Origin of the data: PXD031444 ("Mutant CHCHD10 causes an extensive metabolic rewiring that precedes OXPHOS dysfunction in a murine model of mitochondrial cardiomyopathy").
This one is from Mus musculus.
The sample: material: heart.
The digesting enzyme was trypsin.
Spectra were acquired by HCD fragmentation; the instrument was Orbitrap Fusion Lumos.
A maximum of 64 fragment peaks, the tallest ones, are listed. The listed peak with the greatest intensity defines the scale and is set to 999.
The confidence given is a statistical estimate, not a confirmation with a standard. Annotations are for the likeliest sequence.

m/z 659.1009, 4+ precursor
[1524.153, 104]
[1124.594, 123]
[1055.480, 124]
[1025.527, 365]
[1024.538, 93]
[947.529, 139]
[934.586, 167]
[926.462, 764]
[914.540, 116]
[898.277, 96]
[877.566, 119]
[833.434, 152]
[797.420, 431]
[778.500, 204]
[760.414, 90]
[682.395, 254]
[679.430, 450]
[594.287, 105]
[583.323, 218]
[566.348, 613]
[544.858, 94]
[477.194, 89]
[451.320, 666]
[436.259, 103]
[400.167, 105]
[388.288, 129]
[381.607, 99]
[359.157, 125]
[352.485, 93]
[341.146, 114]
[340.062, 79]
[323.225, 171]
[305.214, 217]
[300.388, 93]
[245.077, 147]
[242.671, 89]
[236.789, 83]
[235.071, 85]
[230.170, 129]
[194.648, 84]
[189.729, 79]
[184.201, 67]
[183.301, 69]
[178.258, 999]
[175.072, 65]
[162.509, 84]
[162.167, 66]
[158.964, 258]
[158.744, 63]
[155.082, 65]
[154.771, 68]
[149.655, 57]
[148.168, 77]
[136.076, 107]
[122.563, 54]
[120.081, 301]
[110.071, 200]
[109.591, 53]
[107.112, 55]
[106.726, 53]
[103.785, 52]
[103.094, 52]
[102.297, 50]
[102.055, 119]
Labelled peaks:
451.320 → y1
566.348 → y2
679.430 → y3
778.500 → y4
877.566 → y5
934.586 → y6
436.259 → b1
583.323 → b2
682.395 → b3
797.420 → b4
926.462 → b5
1025.527 → b6
1124.594 → b7
245.077 → DE internal
102.055 → Imm-E
120.081 → Imm-F
305.214 → intact tag
Leading candidate: [TMTpro]-MFVDEVVTGQEC[Carbamidomethyl]GVVLDK[TMTpro]
How sure: firm
Modified residues: a TMTpro tag on the N-terminus, carbamidomethylation on C12 and a TMTpro tag on K18; Molecular formula: C103[13C]14H191N23[15N]4O36S2; Monoisotopic mass: 2632.3738 Da; Error: +0.3 ppm; Explained intensity: 49%; Bonds covered: 13 of 17; Protein: Alanine--tRNA ligase, cytoplasmic (Aars1, Q8BGQ7); Location: 514-531; Observed mass: 2632.374 Da; Residues whose order the peaks leave open: T8-C12